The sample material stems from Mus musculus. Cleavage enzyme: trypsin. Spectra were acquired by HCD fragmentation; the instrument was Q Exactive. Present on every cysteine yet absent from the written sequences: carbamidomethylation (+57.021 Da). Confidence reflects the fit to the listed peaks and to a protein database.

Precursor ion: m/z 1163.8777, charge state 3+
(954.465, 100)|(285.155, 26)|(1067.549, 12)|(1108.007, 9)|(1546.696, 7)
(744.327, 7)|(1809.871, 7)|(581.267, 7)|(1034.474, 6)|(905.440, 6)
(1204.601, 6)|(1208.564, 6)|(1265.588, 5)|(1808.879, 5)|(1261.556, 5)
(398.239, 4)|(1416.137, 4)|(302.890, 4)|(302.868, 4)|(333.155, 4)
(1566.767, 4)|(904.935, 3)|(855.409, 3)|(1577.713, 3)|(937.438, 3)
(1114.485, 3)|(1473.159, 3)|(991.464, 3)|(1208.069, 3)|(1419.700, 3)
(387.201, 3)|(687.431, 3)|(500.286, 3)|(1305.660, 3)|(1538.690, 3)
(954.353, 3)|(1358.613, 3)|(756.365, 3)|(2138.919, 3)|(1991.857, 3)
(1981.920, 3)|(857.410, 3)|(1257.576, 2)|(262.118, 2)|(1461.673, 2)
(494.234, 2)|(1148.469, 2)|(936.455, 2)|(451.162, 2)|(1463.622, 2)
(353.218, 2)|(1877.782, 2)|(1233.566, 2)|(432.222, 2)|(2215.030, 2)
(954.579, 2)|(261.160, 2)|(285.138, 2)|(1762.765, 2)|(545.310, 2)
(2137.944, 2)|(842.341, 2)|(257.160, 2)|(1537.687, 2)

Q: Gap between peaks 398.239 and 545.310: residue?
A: The separation is 147.071, consistent with phenylalanine (F) at residue mass 147.068.

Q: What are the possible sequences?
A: GQVLFNN[+0.9840]WDSIFSGDGGQFNTHIPIYSFDGR 0.90; GQVLFN[+0.9840]NWDSIFSGDGGQFNTHIPIYSFDGR 0.05
The peaks do not settle the modification site.

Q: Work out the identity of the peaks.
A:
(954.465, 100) y8|(285.155, 26) b3|(1067.549, 12) y9|(1108.007, 9) y20++|(1546.696, 7) y27++
(744.327, 7) y6|(1809.871, 7) y16 M+1|(581.267, 7) y5|(1034.474, 6) y19++|(905.440, 6) y16++ M+1
(1204.601, 6) y10|(1208.564, 6) y22++ M+1|(1265.588, 5) y23++|(1808.879, 5) y16|(1261.556, 5) unassigned
(398.239, 4) b4|(1416.137, 4) y25++|(302.890, 4) unassigned|(302.868, 4) unassigned|(333.155, 4) internal-GQF
(1566.767, 4) y13|(904.935, 3) y16++|(855.409, 3) unassigned|(1577.713, 3) unassigned|(937.438, 3) y8-NH3
(1114.485, 3) unassigned|(1473.159, 3) y26++|(991.464, 3) unassigned|(1208.069, 3) y22++|(1419.700, 3) y12
(387.201, 3) unassigned|(687.431, 3) unassigned|(500.286, 3) unassigned|(1305.660, 3) y11|(1538.690, 3) unassigned
(954.353, 3) unassigned|(1358.613, 3) y24++|(756.365, 3) b7-H2O|(2138.919, 3) unassigned|(1991.857, 3) unassigned
(1981.920, 3) unassigned|(857.410, 3) y7|(1257.576, 2) b11-H2O|(262.118, 2) internal-FN|(1461.673, 2) unassigned
(494.234, 2) y4|(1148.469, 2) unassigned|(936.455, 2) y8-H2O|(451.162, 2) unassigned|(1463.622, 2) unassigned
(353.218, 2) unassigned|(1877.782, 2) unassigned|(1233.566, 2) unassigned|(432.222, 2) unassigned|(2215.030, 2) y20
(954.579, 2) unassigned|(261.160, 2) internal-LF|(285.138, 2) unassigned|(1762.765, 2) unassigned|(545.310, 2) b5
(2137.944, 2) unassigned|(842.341, 2) unassigned|(257.160, 2) a3|(1537.687, 2) y27-H2O++

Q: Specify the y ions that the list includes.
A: y4, y5, y6, y7, y8, y9, y10, y11, y12, y13, y16, y19, y20, y22, y23, y24, y25, y26 and y27.

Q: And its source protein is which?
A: Collagen alpha-1(XV) chain (Col15a1, O35206), residues 1259 to 1289.

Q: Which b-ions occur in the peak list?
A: b3, b4 and b5.